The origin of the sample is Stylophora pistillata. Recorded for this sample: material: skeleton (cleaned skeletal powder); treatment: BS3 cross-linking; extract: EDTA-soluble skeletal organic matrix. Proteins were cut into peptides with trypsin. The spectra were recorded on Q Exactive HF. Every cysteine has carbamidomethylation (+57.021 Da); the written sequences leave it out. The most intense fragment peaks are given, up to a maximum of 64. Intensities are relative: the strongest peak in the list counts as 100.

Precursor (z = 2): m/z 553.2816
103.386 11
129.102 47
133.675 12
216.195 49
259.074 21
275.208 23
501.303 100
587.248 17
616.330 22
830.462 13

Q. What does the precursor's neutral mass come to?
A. 1104.549 Da; that is (m/z − 1.00728) times 2.

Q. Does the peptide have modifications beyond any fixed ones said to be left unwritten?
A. Yes, it has oxidation on M2.

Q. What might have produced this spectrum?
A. QM[+15.9949]TIDPEKK (prob. 99%)

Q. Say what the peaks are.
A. y2 = 275.208, y4 = 501.303, y5 = 616.330, y7 = 830.462, y1-H2O = 129.102, b2-NH3 = 259.074, b5-H2O = 587.248

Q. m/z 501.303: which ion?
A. Ion y4 is the peak at m/z 501.303: the last 4 residues (PEKK), charge 1+.